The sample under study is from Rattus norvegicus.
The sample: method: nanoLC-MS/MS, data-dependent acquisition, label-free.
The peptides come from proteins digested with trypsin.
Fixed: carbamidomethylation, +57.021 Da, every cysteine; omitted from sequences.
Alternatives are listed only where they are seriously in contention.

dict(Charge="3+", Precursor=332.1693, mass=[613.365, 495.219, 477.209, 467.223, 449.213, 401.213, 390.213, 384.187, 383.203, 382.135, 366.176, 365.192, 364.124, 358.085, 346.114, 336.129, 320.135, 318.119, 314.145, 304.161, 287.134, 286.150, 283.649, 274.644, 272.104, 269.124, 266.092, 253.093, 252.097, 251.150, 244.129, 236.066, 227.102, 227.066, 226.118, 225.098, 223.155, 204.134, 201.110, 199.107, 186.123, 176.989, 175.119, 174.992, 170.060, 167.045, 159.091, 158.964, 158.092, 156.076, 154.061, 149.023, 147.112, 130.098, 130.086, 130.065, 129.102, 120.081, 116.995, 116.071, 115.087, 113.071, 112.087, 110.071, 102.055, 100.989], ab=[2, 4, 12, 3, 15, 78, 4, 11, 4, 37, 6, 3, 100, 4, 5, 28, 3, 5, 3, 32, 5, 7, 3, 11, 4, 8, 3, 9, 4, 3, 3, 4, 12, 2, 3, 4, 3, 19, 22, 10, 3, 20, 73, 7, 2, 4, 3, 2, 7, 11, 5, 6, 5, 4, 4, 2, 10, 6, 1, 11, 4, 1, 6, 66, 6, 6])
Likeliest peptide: EDHLVPER
Chance of being right: 99%
Mods: none
Molecular formula: C42H67N13O15
Calculated mass: 993.4880 Da
Precursor mass error: -1.9 ppm
Explained intensity: 68%
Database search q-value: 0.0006
Source protein: Inter-alpha-trypsin inhibitor heavy chain H3 (Itih3, Q63416)
Neutral mass: 993.486 Da
Ions assigned: b3-H2O (364.124) | y3 (401.213) | y1 (175.119) | immonium H (110.071) | b3 (382.135) | y2 (304.161) | y3++ (201.110) | internal-PE (227.102) | b4-H2O (477.209) | y3-NH3 (384.187) | internal-PE-CO (199.107) | internal-DH (253.093) | y1-NH3 (158.092) | y2-H2O (286.150) | internal-DHL (366.176) | immonium R-NH3 (112.087) | a1 (102.055) | y2-NH3 (287.134) | b4 (495.219) | y3-H2O (383.203) | internal-DH-CO (225.098) | a4 (467.223) | internal-HL-CO (223.155) | internal-HL (251.150) | b2-H2O (227.066) | y5 (613.365)